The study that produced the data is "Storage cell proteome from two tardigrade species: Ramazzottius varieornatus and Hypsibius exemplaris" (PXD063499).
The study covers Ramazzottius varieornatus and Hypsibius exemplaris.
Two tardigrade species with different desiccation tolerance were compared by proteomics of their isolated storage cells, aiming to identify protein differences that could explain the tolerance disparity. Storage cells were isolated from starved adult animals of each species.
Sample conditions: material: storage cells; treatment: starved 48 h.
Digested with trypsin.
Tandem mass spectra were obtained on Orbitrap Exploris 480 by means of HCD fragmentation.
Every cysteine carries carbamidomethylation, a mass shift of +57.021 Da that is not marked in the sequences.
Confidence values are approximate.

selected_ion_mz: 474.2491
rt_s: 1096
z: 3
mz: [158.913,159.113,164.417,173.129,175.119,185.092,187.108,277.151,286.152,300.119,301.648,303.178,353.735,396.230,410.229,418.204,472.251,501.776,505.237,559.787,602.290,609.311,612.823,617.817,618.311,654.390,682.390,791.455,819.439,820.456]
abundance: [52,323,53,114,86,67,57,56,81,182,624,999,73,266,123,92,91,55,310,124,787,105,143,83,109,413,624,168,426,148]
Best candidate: SVERPIHPSDQR (99%)
Formula: C59H97N21O20
Calculated mass: 1419.7219 Da
Explained intensity: 84%
Bond coverage: 8 of 11
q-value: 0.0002
Taxon: Ramazzottius varieornatus
Order not fixed by the main ion series: S1-V2, E3-R4, P5-I6
Peak annotations:
y2: 303.178
y5: 602.290
y5^2: 301.648
b6: 682.390
b7: 819.439
a6: 654.390
a2: 159.113
y4: 505.237
internal-PSD: 300.119
a7: 791.455
b10^2: 559.787
b7^2: 410.229
y10-NH3^2: 609.311
y3: 418.204
b4: 472.251
y1: 175.119
y10^2: 617.817
y2-NH3: 286.152
internal-PS: 185.092
b2: 187.108